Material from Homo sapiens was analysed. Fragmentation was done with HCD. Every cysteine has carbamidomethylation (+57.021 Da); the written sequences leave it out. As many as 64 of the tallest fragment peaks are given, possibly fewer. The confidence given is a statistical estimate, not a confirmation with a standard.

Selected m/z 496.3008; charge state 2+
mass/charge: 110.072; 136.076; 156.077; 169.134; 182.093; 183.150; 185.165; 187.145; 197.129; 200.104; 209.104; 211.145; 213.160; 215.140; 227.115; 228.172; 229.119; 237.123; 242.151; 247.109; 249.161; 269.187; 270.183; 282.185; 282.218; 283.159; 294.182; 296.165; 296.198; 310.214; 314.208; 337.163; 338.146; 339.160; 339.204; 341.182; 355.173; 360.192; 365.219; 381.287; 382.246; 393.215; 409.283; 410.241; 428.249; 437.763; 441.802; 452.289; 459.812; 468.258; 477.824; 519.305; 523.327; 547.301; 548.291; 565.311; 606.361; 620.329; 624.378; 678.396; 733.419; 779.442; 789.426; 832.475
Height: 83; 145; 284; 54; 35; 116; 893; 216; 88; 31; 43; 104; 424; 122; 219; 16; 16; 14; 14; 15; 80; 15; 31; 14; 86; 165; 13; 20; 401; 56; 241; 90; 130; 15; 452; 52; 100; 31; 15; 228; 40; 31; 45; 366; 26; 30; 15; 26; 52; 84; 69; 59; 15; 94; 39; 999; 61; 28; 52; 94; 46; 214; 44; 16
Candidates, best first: {"VLTLPLQAH": "firm"}
PTMs: none
Theoretical neutral mass: 990.5862 Da
Mass error: +0.8 ppm
Protein match: Adiponectin receptor protein 1 (ADIPOR1, Q96A54)
Peak annotations: {"110.072": "imm H", "156.077": "y_1", "183.150": "int. LP-CO", "185.165": "a_2", "187.145": "int. LT-CO", "197.129": "int. LT-H2O", "200.104": "int. QA", "209.104": "y_2-H2O", "211.145": "int. LP", "213.160": "b_2", "215.140": "int. LT", "227.115": "y_2", "242.151": "int. LQ", "283.159": "y_5++", "296.198": "b_3-H2O", "314.208": "b_3", "337.163": "y_3-H2O", "338.146": "y_3-NH3", "339.204": "int. PLQ", "355.173": "y_3", "409.283": "b_4-H2O", "410.241": "int. PLQA", "437.763": "y_8-H2O++", "452.289": "int. LPLQ", "468.258": "y_4", "565.311": "y_5", "678.396": "y_6", "779.442": "y_7"}